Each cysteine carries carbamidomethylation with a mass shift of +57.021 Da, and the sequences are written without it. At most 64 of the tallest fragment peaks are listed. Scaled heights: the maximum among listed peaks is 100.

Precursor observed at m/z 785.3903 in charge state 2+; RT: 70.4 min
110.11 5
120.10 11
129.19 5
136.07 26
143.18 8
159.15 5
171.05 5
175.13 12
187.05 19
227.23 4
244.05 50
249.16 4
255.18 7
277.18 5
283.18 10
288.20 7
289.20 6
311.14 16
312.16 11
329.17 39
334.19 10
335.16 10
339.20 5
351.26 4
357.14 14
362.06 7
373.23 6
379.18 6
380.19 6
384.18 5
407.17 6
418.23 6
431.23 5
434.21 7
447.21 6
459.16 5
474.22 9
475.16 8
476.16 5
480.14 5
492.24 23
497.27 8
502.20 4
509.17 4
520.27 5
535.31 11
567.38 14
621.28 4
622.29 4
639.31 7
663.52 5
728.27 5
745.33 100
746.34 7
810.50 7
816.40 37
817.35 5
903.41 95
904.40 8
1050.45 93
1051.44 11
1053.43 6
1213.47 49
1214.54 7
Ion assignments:
mz,ion
120.10,imm F
136.07,imm Y
159.15,a2
175.13,y1
187.05,b2
244.05,b3
329.17,a4
335.16,y2
339.20,b4-H2O
357.14,b4
434.21,y3
492.24,a5
502.20,b5-H2O
520.27,b5
535.31,y4
639.31,a6
728.27,y6-NH3
745.33,y6
746.34,y6 isotope
816.40,y7
817.35,y7 isotope
903.41,y8
1050.45,y9
1051.44,y9 isotope
1213.47,y10
1214.54,y10 isotope
Interpretation: GEGLYFSAPITVCR (confidence 99%)
Formula: C70H108N18O21S | Intensity explained: 72% | Neutral mass: 1568.766 Da | Order not shown by the fragments: G1-E2, P9-I10

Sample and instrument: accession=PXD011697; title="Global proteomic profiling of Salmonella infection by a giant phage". Sample species: Salmonella phage SPN3US. Sample details: material: cells; medium: M9CA medium with glucose. The digestion used trypsin. Data were collected on Orbitrap Fusion Lumos. Fragment tolerance: 0.5 m/z.